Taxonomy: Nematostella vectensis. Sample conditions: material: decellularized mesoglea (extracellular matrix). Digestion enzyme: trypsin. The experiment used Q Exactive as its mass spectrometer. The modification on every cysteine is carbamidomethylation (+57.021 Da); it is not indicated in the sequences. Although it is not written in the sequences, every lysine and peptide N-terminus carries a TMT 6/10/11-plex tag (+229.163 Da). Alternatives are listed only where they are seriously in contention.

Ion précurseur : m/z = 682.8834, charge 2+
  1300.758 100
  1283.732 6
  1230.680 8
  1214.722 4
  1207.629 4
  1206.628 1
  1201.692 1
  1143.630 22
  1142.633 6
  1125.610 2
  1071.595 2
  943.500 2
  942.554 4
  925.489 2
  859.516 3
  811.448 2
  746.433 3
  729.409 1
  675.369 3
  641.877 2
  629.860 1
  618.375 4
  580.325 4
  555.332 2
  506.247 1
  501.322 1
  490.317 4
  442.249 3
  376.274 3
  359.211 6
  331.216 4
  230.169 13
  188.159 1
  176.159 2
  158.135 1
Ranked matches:
- EM[Oxidation]LQQNK: 0.90
Modified residues: oxidation on M2
Theoretical neutral mass: 1363.7535 Da
Precursor mass error: -0.9 ppm
Bonds covered: 6 of 6
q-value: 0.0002
Precursor neutral mass: 1363.752 Da
Residues whose order the peaks leave open: none
Labelled peaks: 230.17 cleaved tag | 359.21 b1 | 331.22 a1 | 942.55 y6-CH4SO | 618.38 y3 | 490.32 y2 | 746.43 y4 | 376.27 y1 | 442.25 b2-CH4SO | 859.52 y5 | 555.33 b3-CH4SO | 811.45 b5-CH4SO | 925.49 b6-CH4SO | 506.25 b2 | 729.41 y4-NH3